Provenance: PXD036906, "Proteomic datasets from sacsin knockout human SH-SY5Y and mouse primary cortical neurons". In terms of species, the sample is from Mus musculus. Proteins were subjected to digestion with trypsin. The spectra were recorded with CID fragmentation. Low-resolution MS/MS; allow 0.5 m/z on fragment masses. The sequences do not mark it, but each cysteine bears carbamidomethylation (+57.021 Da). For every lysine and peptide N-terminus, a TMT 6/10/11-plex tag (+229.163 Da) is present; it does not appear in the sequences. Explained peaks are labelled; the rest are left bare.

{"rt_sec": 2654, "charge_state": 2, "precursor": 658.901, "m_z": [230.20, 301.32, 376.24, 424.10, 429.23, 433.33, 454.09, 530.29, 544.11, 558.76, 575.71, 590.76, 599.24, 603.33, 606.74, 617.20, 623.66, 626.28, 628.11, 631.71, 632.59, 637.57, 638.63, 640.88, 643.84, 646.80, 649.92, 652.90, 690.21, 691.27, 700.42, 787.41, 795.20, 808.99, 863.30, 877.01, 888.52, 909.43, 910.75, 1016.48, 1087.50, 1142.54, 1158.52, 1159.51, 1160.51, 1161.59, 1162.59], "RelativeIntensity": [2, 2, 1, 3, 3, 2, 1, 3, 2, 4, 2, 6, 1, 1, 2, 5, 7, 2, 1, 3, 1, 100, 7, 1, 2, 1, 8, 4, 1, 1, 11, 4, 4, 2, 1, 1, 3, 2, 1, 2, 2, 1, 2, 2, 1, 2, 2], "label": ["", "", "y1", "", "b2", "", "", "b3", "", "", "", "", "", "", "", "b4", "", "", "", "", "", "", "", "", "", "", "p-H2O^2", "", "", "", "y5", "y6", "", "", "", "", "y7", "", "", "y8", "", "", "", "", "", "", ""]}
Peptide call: AQTSPGLGK (confidence 0.99)
Modified residues: only the fixed ones; Elemental formula: C52[13C]8H103N13[15N]2O17; Theoretical neutral mass: 1315.7865 Da; Cleavages seen: 5 of 8; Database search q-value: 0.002; From protein: Thioredoxin reductase 3 (Txnrd3, Q99MD6); Protein positions: 13-21; Stretches of unproven order: P5-G8